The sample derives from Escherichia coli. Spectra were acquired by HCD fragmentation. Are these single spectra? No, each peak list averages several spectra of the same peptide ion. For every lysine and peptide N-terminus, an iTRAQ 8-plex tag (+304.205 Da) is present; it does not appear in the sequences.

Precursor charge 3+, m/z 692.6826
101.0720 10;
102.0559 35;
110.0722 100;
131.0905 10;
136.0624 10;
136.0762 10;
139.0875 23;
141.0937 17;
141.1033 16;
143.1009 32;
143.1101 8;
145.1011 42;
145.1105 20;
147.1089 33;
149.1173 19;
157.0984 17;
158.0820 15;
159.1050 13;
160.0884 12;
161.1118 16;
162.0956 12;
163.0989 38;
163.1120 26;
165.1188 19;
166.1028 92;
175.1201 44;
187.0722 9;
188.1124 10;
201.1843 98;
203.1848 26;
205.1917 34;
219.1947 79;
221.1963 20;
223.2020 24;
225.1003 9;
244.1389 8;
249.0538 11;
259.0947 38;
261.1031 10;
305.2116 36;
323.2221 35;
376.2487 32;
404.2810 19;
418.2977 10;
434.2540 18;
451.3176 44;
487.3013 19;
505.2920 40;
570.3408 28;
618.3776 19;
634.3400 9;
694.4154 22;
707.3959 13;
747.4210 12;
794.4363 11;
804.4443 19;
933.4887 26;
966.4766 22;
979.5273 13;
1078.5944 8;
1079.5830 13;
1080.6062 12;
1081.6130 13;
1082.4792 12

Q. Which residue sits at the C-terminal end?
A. Arginine, written R.

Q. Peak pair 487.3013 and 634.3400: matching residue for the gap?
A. Here the gap is 147.0387, a match for methionine (M) with oxidation with its residue mass of 147.0354.

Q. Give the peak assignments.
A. 102.0559 -> imm. E | 110.0722 -> imm. H | 159.1050 -> y3^2 | 175.1201 -> y1 | 305.2116 -> whole tag | 376.2487 -> b1 | 487.3013 -> y5 | 505.2920 -> b2 | 570.3408 -> y6-CH4SO | 618.3776 -> b3 | 634.3400 -> y6 | 707.3959 -> y7-CH4SO | 747.4210 -> b4 | 794.4363 -> y8-CH4SO | 804.4443 -> b5 | 933.4887 -> b6 | 966.4766 -> y10-CH4SO

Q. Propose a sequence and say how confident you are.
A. AEIEGEIGDSHM[Oxidation]GLAAR - high

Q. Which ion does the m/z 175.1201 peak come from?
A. The signal at m/z 175.1201 corresponds to y1, namely the last residue (R), charge 1+.

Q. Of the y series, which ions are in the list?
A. y1, y3, y5 and y6.

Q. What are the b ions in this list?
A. b1, b2, b3, b4, b5 and b6.